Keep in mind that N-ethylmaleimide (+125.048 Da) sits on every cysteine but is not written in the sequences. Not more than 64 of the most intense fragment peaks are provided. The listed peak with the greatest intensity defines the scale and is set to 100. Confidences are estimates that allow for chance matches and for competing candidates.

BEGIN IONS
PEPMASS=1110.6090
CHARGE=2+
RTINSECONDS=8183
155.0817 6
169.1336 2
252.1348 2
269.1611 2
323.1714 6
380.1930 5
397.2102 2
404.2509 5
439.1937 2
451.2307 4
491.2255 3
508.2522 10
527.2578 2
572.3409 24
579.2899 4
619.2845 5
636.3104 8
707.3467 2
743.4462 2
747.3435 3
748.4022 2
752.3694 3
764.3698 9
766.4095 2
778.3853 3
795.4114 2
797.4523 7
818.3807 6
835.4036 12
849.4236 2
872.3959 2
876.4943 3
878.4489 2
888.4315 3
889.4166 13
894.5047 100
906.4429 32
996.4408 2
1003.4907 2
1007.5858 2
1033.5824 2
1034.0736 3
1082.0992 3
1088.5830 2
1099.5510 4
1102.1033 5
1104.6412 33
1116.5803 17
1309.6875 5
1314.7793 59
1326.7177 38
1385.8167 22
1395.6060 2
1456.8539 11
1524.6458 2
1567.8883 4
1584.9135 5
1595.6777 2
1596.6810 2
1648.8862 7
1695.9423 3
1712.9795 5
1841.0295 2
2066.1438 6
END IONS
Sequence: GPPQQQQAAPLPLPPQPAGSIK
Reliability: very high
Theoretical neutral mass: 2219.2063 Da; Precursor mass error: -1.3 ppm; Explained intensity: 92%; Bonds covered: 16 of 21; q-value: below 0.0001; Protein: Protein argonaute-2 (AGO2, Q9VUQ5); Position in protein: 385-406
Marked peaks:
ion	m/z
y9	894.5047
y13	1314.7793
b13	1326.7177
y11	1104.6412
b9	906.4429
y6	572.3409
y14	1385.8167
b11	1116.5803
b9-17	889.4166
b8	835.4036
y15	1456.8539
b5	508.2522
b7	764.3698
b6	636.3104
b16	1648.8862
y8	797.4523
y20	2066.1438
internal PPQ	323.1714
b2	155.0817
b8-17	818.3807
y17	1712.9795
y16	1584.9135
b4	380.1930
y4	404.2509
b13-17	1309.6875
parent-17(2+)	1102.1033
b6-17	619.2845
internal PPQQQ	579.2899
internal PPQQ	451.2307
b11-17	1099.5510
y16-17	1567.8883
b9-18	888.4315
y9-18	876.4943
b7-17	747.3435
y17-17	1695.9423
b5-17	491.2255
y21(2+)	1082.0992
a9	878.4489
internal PPQQQQ	707.3467
b10	1003.4907
b3	252.1348
y10	1007.5858
y18	1841.0295
a11	1088.5830
y20(2+)	1033.5824

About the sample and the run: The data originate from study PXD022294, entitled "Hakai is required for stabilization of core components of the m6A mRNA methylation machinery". The biological material was derived from Drosophila melanogaster. Conditions of this sample: strain: S2R+; material: cells; genotype: control knockdown (lacZ dsRNA). The proteins underwent trypsin digestion. Instrument = Q Exactive Plus; fragmentation = HCD.